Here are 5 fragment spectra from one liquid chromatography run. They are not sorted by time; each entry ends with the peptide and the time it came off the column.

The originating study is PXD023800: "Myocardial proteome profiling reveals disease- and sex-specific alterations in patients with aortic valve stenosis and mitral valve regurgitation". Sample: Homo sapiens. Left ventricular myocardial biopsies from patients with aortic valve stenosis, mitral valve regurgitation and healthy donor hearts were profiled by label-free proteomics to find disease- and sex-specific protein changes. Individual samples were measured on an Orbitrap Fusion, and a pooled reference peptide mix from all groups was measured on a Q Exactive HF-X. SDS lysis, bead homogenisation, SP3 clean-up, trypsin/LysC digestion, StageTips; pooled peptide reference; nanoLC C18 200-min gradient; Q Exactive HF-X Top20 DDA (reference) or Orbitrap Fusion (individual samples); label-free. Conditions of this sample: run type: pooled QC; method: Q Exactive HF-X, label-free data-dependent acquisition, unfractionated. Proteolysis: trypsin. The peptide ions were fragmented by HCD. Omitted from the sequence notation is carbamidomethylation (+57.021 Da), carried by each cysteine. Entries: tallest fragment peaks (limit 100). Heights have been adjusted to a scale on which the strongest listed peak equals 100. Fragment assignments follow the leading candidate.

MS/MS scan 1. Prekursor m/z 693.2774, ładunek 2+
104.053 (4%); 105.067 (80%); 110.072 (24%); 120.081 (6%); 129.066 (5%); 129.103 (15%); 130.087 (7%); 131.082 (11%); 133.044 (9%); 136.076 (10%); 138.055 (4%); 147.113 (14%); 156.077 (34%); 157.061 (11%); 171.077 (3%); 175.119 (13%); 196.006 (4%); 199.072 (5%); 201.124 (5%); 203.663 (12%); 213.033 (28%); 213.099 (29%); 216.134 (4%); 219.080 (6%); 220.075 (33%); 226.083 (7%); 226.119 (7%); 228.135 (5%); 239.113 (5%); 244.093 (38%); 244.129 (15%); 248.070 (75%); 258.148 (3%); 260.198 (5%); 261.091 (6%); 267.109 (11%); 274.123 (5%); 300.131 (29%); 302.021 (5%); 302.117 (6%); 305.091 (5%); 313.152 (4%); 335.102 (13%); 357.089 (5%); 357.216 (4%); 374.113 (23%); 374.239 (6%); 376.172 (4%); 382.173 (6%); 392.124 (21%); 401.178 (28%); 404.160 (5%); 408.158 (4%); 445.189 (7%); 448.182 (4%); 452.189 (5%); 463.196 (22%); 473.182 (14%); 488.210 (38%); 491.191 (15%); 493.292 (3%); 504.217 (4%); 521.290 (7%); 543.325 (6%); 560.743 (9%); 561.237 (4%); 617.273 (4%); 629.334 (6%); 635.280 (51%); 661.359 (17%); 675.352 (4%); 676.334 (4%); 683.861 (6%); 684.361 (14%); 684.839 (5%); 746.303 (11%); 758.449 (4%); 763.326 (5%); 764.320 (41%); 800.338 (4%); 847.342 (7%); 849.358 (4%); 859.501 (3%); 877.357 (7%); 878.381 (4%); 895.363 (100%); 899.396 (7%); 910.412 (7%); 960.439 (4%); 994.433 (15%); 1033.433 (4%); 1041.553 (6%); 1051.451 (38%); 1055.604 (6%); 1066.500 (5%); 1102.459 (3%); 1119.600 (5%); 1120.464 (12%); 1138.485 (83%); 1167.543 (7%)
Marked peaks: {"y1 +H": 156.077, "y2 +G": 213.099, "y3 +S": 300.131, "y4 +T": 401.178, "y5 +S": 488.210, "y6 +F": 635.280, "y7 +E": 764.320, "y8 +M": 895.363, "y8++": 448.182, "y9 +V": 994.433, "y10 +G": 1051.451, "y11 +S": 1138.485, "b2 +SC": 248.070, "b3 +S": 335.102, "b4 +G": 392.124, "b5 +V": 491.191, "y6-H2O": 617.273, "y8-H2O": 877.357, "y10-H2O": 1033.433, "y11-H2O++": 560.743, "b4-H2O": 374.113, "b5-H2O": 473.182, "a2": 220.075, "a5": 463.196, "internal-SGV-H2O": 226.119, "internal-SGV": 244.129, "internal-ME": 261.091, "internal-CSG": 305.091, "internal-CSGV": 404.160, "internal-MEF": 408.158, "immonium M": 104.053, "immonium H": 110.072, "immonium F": 120.081, "immonium C(cam)": 133.044}
Proposed peptides: {"SCSGVMEFSTSGH": 0.99}
Elution time: 82.1 minutes

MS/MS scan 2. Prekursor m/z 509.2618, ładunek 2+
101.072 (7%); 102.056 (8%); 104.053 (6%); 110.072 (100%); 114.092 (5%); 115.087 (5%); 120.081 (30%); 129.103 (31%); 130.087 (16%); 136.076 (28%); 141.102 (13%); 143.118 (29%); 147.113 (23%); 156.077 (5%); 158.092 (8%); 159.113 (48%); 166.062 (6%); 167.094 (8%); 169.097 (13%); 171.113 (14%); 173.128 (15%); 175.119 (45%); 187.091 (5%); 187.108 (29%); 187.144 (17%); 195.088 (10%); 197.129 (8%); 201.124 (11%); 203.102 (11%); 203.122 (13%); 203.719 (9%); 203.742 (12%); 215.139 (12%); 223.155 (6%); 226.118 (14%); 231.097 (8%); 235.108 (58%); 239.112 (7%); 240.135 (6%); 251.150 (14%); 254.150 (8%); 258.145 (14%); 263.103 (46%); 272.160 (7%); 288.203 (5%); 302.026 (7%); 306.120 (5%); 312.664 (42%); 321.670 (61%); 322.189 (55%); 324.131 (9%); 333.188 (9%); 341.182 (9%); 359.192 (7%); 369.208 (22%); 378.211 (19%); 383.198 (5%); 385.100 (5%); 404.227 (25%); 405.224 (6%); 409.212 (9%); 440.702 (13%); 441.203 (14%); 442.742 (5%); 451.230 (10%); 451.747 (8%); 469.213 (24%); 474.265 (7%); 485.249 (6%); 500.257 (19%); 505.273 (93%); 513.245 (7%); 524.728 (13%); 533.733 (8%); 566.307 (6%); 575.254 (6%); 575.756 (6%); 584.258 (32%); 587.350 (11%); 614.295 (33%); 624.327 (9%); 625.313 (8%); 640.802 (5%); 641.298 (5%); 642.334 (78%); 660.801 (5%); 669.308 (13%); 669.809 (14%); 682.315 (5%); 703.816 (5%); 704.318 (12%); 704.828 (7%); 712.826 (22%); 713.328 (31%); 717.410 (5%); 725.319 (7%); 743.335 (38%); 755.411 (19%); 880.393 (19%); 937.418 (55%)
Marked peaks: {"y1 +R": 175.119, "y3 +GT": 333.188, "y4 +A": 404.227, "y5 +T": 505.273, "y6 +H": 642.334, "y6++": 321.670, "y7 +L": 755.411, "y7++": 378.211, "y8++ +F": 451.747, "b2 +DF": 263.103, "b4 +LH": 513.245, "b5 +T": 614.295, "y1-NH3": 158.092, "y6-H2O": 624.327, "y6-NH3": 625.313, "y6-H2O++": 312.664, "y7-H2O++": 369.208, "y8-H2O++": 442.742, "a2": 235.108, "a4": 485.249, "precursor-H2O++": 500.257, "internal-LH-CO": 223.155, "internal-HT": 239.112, "internal-LH": 251.150, "immonium H": 110.072, "immonium F": 120.081}
Proposed peptides: {"DFLHTAGTR": 0.99}
Elution time: 83.2 minutes

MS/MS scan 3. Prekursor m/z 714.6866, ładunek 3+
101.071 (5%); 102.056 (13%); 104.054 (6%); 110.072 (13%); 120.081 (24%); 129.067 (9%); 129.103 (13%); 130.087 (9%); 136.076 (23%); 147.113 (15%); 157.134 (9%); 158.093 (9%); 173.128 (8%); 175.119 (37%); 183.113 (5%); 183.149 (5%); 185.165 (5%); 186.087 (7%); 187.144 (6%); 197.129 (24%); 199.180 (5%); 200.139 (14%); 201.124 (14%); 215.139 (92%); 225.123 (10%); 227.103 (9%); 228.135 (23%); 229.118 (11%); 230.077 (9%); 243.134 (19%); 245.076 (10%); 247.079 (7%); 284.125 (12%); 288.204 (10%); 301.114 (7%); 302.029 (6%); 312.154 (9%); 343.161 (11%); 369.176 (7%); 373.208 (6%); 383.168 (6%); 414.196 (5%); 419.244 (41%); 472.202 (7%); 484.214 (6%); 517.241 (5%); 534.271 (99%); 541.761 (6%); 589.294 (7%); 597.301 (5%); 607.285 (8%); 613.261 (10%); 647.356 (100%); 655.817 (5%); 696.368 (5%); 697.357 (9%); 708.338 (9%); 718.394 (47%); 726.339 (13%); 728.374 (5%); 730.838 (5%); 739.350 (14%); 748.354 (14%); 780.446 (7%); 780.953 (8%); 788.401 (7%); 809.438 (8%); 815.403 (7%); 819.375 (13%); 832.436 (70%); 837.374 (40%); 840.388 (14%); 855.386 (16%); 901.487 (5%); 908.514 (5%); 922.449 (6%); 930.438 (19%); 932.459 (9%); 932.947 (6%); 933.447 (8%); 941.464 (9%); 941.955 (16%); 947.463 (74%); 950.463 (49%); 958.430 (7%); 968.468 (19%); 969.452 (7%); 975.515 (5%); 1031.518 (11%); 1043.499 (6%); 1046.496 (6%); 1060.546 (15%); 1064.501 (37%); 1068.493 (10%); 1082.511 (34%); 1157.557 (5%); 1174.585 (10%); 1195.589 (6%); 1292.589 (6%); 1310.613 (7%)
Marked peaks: {"y1 +R": 175.119, "y2 +I": 288.204, "y3 +M": 419.244, "y4 +D": 534.271, "y5 +I": 647.356, "y6 +A": 718.394, "y7 +N": 832.436, "y8 +D": 947.463, "y9 +L": 1060.546, "y10 +N": 1174.585, "y17++": 950.463, "b2 +EI": 243.134, "b7": 726.339, "b8 +E": 855.386, "b9 +I": 968.468, "b10 +N": 1082.511, "b10++": 541.761, "b11 +L": 1195.589, "b12 +D": 1310.613, "b12++": 655.817, "b14++ +NA": 748.354, "y1-NH3": 158.093, "y4-NH3": 517.241, "y7-NH3": 815.403, "y8-NH3": 930.438, "y10-NH3": 1157.557, "y17-H2O++": 941.464, "y17-NH3++": 941.955, "b2-H2O": 225.123, "b3-H2O": 312.154, "b4-H2O": 369.176, "b6-H2O": 607.285, "b7-H2O": 708.338, "b8-H2O": 837.374, "b10-H2O": 1064.501, "b11-H2O++": 589.294, "b14-H2O++": 739.350, "a1": 102.056, "a2": 215.139, "internal-IS-CO": 173.128, "internal-IS-H2O": 183.113, "internal-NA": 186.087, "internal-IN-CO": 200.139, "internal-IS": 201.124, "internal-IN": 228.135, "internal-LD": 229.118, "internal-DN": 230.077, "internal-DNA": 301.114, "internal-NLD": 343.161, "internal-SGTH": 383.168, "internal-LDNA": 414.196, "immonium M": 104.054, "immonium H": 110.072}
Proposed peptides: {"EISGTHTEINLDNAIDMIR": 0.99}
Elution time: 178.2 minutes

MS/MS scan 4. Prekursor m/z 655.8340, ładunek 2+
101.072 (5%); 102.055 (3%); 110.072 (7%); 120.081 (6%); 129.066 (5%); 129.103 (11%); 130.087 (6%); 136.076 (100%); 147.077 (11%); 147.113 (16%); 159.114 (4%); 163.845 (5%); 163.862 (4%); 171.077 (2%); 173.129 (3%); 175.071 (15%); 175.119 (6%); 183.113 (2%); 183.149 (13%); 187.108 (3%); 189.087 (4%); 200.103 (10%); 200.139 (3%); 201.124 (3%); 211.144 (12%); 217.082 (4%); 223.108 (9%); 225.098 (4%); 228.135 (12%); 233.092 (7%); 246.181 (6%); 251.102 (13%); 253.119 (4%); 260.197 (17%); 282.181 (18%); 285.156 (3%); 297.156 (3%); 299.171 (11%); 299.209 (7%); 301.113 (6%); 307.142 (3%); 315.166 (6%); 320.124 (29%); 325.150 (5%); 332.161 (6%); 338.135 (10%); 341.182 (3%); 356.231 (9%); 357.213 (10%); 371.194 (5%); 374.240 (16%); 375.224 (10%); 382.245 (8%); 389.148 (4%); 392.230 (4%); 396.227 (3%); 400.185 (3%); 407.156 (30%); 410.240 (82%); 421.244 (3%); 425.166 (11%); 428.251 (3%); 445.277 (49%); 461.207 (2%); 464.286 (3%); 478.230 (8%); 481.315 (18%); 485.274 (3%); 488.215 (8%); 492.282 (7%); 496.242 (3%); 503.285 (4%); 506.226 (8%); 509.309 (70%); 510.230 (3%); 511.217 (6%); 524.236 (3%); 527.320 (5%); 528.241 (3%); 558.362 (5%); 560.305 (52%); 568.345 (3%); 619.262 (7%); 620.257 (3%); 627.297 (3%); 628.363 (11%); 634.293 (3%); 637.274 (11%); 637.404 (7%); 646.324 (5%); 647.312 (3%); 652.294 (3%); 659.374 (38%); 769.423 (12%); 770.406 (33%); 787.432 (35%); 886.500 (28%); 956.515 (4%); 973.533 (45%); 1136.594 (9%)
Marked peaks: {"y1 +K": 147.113, "y2 +L": 260.197, "y3 +D": 375.224, "y4 +Q": 503.285, "y5 +G": 560.305, "y6 +V": 659.374, "y7 +Q": 787.432, "y8 +V": 886.500, "y9 +S": 973.533, "y10 +Y": 1136.594, "b2 +SS": 175.071, "b3 +Y": 338.135, "b4 +S": 425.166, "b5 +V": 524.236, "b6 +Q": 652.294, "y1-H2O": 129.103, "y1-NH3": 130.087, "y3-H2O": 357.213, "y4-H2O": 485.274, "y7-H2O": 769.423, "y7-NH3": 770.406, "b3-H2O": 320.124, "b4-H2O": 407.156, "b5-H2O": 506.226, "a2": 147.077, "a5": 496.242, "internal-SV-CO": 159.114, "internal-SV": 187.108, "internal-VQ-CO": 200.139, "internal-SY-CO": 223.108, "internal-VQ": 228.135, "internal-SY-H2O": 233.092, "internal-SY": 251.102, "internal-QVG": 285.156, "internal-SVQ-H2O": 297.156, "internal-GQD": 301.113, "internal-SVQ": 315.166, "internal-VGQD": 400.185, "internal-YSVQ": 478.230, "immonium Q": 101.072, "immonium Y": 136.076}
Proposed peptides: {"SSYSVQVGQDLK": 0.99}
Elution time: 78.8 minutes

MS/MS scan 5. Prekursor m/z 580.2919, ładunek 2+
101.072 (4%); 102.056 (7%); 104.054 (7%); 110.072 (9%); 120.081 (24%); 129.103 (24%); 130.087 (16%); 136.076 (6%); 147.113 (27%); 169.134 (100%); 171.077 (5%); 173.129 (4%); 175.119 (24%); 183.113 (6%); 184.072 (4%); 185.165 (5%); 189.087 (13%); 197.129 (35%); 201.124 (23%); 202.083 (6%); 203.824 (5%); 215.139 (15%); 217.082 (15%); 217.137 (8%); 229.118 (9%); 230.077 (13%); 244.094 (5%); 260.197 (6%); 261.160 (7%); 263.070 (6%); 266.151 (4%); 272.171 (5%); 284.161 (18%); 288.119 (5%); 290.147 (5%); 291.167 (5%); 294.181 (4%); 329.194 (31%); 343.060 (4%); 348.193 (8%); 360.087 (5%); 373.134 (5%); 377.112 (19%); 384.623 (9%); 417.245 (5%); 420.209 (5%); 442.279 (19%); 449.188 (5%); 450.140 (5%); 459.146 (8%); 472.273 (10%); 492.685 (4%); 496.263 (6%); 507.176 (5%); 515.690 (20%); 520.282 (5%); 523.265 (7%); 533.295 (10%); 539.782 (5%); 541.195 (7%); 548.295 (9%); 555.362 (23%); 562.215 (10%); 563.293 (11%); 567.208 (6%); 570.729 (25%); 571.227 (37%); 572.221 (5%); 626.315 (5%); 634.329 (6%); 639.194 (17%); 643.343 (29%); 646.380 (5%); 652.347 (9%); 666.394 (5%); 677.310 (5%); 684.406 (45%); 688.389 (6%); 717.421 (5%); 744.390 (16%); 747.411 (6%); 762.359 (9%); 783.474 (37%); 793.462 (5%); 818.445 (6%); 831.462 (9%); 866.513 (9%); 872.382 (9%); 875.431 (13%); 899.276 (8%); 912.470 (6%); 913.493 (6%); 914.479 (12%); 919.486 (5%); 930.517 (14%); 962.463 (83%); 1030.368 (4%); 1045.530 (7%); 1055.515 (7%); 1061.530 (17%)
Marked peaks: {"y1 +R": 175.119, "y2 +P": 272.171, "y3 +G": 329.194, "y4 +L": 442.279, "y5 +L": 555.362, "y6 +E": 684.406, "y7 +V": 783.474, "y8 +M(+15.99)": 930.517, "y9 +D": 1045.530, "y9++": 523.265, "b2 +ND": 230.077, "b3 +M(+15.99)": 377.112, "y6-H2O": 666.394, "y8-CH4SO": 866.513, "y8-NH3": 913.493, "b3-NH3": 360.087, "a2": 202.083, "precursor-CH4SO++": 548.295, "immonium E": 102.056, "immonium M": 104.054}
Proposed peptides: {"NDM(+15.99)VELLGPR": 0.99}
Elution time: 95.0 minutes